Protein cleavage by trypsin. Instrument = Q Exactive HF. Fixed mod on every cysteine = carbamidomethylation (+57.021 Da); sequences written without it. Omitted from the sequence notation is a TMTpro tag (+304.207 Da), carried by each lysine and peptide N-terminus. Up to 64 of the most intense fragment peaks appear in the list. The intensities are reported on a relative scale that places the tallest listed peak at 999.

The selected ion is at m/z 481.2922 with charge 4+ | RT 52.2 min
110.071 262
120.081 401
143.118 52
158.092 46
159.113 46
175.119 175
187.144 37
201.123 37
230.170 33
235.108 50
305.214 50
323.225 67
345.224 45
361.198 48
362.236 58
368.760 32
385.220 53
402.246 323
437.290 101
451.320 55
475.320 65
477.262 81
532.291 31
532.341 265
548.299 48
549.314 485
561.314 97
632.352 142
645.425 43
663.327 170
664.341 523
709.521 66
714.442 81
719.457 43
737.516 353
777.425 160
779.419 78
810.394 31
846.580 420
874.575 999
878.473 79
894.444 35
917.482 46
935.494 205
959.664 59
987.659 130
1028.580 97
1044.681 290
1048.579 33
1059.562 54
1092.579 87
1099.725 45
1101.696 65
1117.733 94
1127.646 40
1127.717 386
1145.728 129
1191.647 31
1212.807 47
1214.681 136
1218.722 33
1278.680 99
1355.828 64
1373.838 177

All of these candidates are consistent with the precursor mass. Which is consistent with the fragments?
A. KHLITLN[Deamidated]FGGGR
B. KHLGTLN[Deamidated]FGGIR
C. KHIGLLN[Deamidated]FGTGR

B = KHLGTLN[Deamidated]FGGIR. Matched b and y ions: 6 for A, 15 for B and 8 for C.

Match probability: 99%
Ions assigned: 110.071 is Imm-H, 120.081 is Imm-F, 158.092 is y1-NH3, 175.119 is y1, 305.214 is whole tag, 345.224 is y3, 385.220 is y4-NH3, 402.246 is y4, 532.291 is y5-NH3, 549.314 is y5, 664.341 is y6, 709.521 is a1, 737.516 is b1, 777.425 is y7, 846.580 is a2, 874.575 is b2, 878.473 is y8, 917.482 is y9-H2O, 935.494 is y9, 959.664 is a3, 987.659 is b3, 1044.681 is b4, 1048.579 is y10, 1117.733 is a5, 1127.717 is b5-H2O, 1145.728 is b5, 1355.828 is b7-H2O, 1373.838 is b7